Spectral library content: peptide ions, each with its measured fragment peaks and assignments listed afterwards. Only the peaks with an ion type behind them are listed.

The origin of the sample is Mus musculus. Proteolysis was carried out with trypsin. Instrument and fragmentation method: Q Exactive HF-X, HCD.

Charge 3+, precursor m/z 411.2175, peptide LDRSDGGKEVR
```
86.097 = 62 [imm L/I]
175.120 = 100 [y1]
201.125 = 18 [a2]
274.188 = 51 [y2]
323.189 = 69 [y6^2+]
403.229 = 68 [y3]
551.271 = 14 [y10-NH3^2+]
559.783 = 36 [y10^2+]
587.278 = 63 [b5]
644.301 = 7 [b6]
645.364 = 9 [y6]
701.323 = 18 [b7]
```
Match probability: 0.99

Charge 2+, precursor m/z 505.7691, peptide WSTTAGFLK
```
74.061 = 5 [imm T]
84.081 = 20 [imm K-NH3]
86.097 = 66 [imm L/I]
120.081 = 58 [imm F]
129.102 = 40 [y1-H2O]
147.113 = 32 [y1]
159.092 = 100 [imm W]
260.196 = 10 [y2]
464.286 = 10 [y4]
535.326 = 9 [y5]
636.371 = 13 [y6]
737.416 = 18 [y7]
806.441 = 2 [y8-H2O]
824.451 = 20 [y8]
```
Match probability: 0.99